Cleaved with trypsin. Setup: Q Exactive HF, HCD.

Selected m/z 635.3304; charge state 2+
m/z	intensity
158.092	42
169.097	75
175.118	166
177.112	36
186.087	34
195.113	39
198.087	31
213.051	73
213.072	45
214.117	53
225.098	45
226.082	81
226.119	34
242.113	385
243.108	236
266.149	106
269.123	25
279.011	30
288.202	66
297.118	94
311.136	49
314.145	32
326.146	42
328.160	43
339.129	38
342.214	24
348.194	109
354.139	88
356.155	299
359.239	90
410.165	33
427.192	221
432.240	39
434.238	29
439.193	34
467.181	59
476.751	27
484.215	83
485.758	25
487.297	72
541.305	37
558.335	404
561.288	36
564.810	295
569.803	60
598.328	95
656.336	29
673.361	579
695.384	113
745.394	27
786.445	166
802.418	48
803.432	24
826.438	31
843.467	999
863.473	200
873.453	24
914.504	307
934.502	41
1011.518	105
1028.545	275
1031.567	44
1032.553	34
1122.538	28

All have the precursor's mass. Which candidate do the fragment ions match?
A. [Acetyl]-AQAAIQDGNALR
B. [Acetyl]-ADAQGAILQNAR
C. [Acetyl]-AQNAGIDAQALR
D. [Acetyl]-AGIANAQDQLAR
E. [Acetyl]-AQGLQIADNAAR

C - [Acetyl]-AQNAGIDAQALR.

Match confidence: firm, 99%
Peaks accounted for:
158.092 y1-NH3
175.118 y1
186.087 int. NA
214.117 a2
242.113 b2
243.108 int. QN
288.202 y2
314.145 int. QNA
328.160 a3
339.129 b3-NH3
342.214 y3-NH3
356.155 b3
359.239 y3
410.165 b4-NH3
427.192 b4
484.215 b5
487.297 y4
541.305 y5-NH3
558.335 y5
569.803 y11-H2O++
656.336 y6-NH3
673.361 y6
786.445 y7
826.438 y8-NH3
843.467 y8
914.504 y9
1011.518 y10-NH3
1028.545 y10